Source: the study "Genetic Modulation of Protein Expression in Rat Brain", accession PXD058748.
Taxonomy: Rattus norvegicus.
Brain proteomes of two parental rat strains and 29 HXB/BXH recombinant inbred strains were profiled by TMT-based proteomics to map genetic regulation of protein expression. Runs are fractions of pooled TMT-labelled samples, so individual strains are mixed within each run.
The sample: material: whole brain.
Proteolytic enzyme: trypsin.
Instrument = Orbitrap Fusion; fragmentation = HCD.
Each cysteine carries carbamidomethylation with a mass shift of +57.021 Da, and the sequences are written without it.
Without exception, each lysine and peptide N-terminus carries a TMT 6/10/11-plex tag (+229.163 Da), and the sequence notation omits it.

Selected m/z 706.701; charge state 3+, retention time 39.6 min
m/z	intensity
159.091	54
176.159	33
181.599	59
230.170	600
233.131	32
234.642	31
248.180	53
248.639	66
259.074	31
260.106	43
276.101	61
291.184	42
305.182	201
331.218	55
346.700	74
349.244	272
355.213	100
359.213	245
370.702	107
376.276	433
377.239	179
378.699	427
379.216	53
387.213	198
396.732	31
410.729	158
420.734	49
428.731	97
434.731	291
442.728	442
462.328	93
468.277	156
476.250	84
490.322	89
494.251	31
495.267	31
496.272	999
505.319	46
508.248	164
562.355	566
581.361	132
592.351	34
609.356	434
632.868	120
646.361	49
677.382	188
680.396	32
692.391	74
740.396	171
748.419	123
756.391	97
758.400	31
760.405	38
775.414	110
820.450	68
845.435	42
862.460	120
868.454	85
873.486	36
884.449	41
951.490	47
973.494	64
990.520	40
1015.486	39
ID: EHIMQM[Oxidation]LQNADWK
Conf.: medium, 75%
Alternatives: EHIM[Oxidation]QMLQNADWK (very low, 20%)
Localization is not certain.
Observed mass: 2117.081 Da
Fragment annotation for the first candidate: [(376.276, "y1"), (562.355, "y2"), (677.382, "y3"), (748.419, "y4"), (862.460, "y5"), (990.520, "y6"), (359.213, "b1"), (496.272, "b2"), (248.639, "b2++"), (609.356, "b3"), (305.182, "b3++"), (740.396, "b4"), (370.702, "b4++"), (868.454, "b5"), (434.731, "b5++"), (1015.486, "b6"), (508.248, "b6++"), (845.435, "y5-NH3"), (973.494, "y6-NH3"), (951.490, "b6-CH4SO"), (331.218, "a1"), (468.277, "a2"), (581.361, "a3"), (260.106, "int(MQ)"), (276.101, "int(QM[Oxidation])"), (159.091, "imm W"), (230.170, "intact tag")]